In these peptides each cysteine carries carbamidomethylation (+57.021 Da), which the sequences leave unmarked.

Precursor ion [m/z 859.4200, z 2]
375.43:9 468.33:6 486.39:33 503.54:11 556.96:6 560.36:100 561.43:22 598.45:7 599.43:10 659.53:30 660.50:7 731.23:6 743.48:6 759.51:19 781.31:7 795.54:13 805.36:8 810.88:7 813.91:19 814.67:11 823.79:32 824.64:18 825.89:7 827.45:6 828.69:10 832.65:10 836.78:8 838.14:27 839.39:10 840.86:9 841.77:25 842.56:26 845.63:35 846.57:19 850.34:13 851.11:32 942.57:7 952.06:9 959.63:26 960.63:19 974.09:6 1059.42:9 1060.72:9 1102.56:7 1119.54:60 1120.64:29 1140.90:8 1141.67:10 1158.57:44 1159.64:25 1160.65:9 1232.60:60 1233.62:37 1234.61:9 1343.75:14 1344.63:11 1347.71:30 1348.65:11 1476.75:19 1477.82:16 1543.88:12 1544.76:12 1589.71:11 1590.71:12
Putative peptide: KLEDLCNWVGQAER
Estimated probability: 99%
Formula: C73H116N22O24S; Error: +0.1 ppm; Matched intensity: 71%; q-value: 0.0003; Species: Mus musculus
Marked peaks:
560.36,y5
1119.54,y9
1232.60,y10
1158.57,b9
1233.62,y10 M+1
845.63,y7
486.39,b4
659.53,y6
1347.71,y11
1120.64,y9 M+1
959.63,y8
1159.64,b9 M+1
561.43,y5 M+1
1476.75,y12
759.51,b6
960.63,y8 M+1
846.57,y7 M+1
1477.82,y12 M+1
1343.75,b11
795.54,y13 2+
850.34,precursor-H2O 2+
1543.88,b13
1590.71,y13 M+1
1544.76,b13 M+1
503.54,y4
1344.63,b11 M+1
1348.65,y11 M+1
1589.71,y13
1141.67,b9-NH3
599.43,b5
1059.42,b8
375.43,y3
660.50,y6 M+1
942.57,y8-NH3
1102.56,y9-NH3
827.45,y7-H2O
468.33,b4-H2O

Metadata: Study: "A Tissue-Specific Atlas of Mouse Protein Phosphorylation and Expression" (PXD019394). The analysed material came from Mus musculus. Proteolysis was carried out with trypsin. Setup: LTQ Orbitrap, CID. The fragment scans are low resolution (about ±0.5 m/z).